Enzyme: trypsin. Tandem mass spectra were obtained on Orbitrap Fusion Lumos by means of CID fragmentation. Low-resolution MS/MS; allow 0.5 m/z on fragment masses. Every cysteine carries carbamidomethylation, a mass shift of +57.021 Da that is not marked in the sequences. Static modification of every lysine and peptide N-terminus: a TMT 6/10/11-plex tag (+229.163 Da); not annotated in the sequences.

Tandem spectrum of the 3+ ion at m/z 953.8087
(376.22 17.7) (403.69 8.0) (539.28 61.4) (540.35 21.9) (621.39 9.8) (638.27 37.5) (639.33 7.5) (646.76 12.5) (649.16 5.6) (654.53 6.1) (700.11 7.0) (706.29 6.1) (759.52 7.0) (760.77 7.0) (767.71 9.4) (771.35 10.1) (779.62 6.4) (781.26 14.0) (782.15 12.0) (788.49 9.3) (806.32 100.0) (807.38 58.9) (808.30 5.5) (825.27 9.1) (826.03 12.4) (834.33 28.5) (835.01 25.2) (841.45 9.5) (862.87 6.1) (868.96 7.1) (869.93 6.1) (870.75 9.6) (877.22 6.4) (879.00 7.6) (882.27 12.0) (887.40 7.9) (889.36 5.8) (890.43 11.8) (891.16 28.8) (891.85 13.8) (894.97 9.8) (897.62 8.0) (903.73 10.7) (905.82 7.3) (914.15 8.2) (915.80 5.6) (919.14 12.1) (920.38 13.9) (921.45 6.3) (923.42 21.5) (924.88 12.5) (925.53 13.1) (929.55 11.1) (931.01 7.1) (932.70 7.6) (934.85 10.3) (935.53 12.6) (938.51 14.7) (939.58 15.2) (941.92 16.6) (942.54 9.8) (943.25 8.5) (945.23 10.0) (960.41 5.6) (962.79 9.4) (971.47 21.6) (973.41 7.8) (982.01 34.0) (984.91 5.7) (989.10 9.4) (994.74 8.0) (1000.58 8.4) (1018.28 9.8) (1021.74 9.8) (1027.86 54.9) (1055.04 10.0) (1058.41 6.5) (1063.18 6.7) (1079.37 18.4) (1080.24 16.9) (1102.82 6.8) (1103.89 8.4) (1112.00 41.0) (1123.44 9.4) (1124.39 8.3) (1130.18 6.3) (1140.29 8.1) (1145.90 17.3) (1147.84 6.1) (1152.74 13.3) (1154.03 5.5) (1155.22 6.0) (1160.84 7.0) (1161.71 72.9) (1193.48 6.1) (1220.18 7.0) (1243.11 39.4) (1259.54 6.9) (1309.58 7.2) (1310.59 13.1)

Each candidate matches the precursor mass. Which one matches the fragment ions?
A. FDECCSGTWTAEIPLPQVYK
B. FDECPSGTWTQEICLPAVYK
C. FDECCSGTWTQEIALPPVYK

FDECPSGTWTQEICLPAVYK, option B.

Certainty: 99%
Assigned peaks: y1 at 376.22 | y5^2 at 403.69 | y2 at 539.28 | y2 isotope at 540.35 | y3 at 638.27 | y3 isotope at 639.33 | b11-H2O^2 at 760.77 | b4 at 781.26 | y5 at 806.32 | y5 isotope at 807.38 | b12-H2O^2 at 825.27 | b12^2 at 834.33 | y12^2 at 868.96 | b13^2 at 891.16 | b15^2 at 1027.86 | y7 at 1079.37 | b17^2 at 1112.00 | b8 at 1123.44 | b8 isotope at 1124.39 | b9 at 1309.58